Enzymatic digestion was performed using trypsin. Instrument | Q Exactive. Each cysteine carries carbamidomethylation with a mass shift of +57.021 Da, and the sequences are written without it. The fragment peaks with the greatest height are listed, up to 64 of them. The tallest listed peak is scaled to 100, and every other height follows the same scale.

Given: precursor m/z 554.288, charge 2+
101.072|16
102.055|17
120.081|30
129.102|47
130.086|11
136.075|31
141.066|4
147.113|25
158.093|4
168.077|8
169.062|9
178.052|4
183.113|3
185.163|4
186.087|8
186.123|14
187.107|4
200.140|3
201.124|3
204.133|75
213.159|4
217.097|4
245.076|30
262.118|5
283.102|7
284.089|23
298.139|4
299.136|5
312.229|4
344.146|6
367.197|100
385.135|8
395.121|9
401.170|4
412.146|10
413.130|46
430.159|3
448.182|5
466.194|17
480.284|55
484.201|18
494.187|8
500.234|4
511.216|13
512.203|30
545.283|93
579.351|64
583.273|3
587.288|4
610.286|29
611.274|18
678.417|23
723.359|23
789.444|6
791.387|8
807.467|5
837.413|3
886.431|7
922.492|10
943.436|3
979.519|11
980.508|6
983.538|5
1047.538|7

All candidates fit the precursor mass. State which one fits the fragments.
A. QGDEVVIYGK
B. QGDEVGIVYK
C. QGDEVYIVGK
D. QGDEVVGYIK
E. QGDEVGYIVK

A, namely QGDEVVIYGK.

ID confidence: 0.99
Explained peaks: 101.072 [a1], 102.055 [Imm-E], 129.102 [y1-H2O], 130.086 [y1-NH3], 136.075 [Imm-Y], 147.113 [y1], 158.093 [a2], 168.077 [b2-H2O], 169.062 [b2-NH3], 185.163 [VI-CO internal], 186.087 [b2], 186.123 [y2-H2O], 187.107 [y2-NH3], 204.133 [y2], 213.159 [VI internal], 245.076 [DE internal], 283.102 [b3-H2O], 284.089 [b3-NH3], 312.229 [VVI internal], 344.146 [DEV internal], 367.197 [y3], 401.170 [GDEV internal], 412.146 [b4-H2O], 413.130 [b4-NH3], 430.159 [b4], 480.284 [y4], 511.216 [b5-H2O], 512.203 [b5-NH3], 545.283 [precursor-H2O++], 579.351 [y5], 610.286 [b6-H2O], 611.274 [b6-NH3], 678.417 [y6], 723.359 [b7-H2O], 789.444 [y7-H2O], 807.467 [y7], 886.431 [b8-H2O], 922.492 [y8], 943.436 [b9-H2O], 979.519 [y9]